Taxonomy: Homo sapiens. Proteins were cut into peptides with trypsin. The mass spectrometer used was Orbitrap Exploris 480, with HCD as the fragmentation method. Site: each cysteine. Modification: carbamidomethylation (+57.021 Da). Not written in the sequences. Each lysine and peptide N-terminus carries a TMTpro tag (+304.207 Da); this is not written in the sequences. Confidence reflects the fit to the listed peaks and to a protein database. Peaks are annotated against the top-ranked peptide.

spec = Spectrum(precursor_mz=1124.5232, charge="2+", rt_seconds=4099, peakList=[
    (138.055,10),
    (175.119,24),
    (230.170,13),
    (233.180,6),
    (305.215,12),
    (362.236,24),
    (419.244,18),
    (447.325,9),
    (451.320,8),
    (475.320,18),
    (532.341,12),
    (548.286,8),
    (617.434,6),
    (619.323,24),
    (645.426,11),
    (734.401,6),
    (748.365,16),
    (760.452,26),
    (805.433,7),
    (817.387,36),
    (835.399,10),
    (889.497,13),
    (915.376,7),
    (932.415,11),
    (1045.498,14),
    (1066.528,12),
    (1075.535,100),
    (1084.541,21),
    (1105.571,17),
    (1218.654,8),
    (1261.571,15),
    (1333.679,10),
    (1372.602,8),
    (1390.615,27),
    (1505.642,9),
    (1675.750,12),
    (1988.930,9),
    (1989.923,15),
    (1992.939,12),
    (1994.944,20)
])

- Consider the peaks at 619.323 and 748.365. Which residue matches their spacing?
  The gap is 129.042, which matches glutamate (E), residue mass 129.043.

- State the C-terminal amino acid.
  Arginine, i.e. R.

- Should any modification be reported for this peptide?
  Yes. Reportable: phosphorylation on S11.

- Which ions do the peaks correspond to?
  y1 +R 175.119, y3 +LM 419.244, y4 +E 548.286, y5 +A 619.323, y6 +E 748.365, b1 +G 362.236, b2 +I 475.320, b3 +G 532.341, b4 +L 645.426, b5 +D 760.452, b6 +E 889.497, b8 +SE 1105.571, b9 +L 1218.654, b10 +D 1333.679, y7-H3PO4 817.387, y8-H3PO4 932.415, y9-H3PO4 1045.498, y11-H3PO4 1261.571, y12-H3PO4 1390.615, y13-H3PO4 1505.642, y15-H3PO4 1675.750, a2 447.325, a4 617.434, parent-H3PO4^2 1075.535, intact tag 305.215

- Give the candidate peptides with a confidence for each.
  GIGLDESELDS(ph)EAELMR - 99%

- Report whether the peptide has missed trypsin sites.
  No, none.

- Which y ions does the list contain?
  y1, y3, y4, y5 and y6.

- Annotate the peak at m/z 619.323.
  The signal at m/z 619.323 corresponds to y5, namely the last 5 residues (AELMR), charge 1+.

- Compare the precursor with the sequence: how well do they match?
  With a calculated m/z of 1124.5224, the error comes to +0.7 ppm.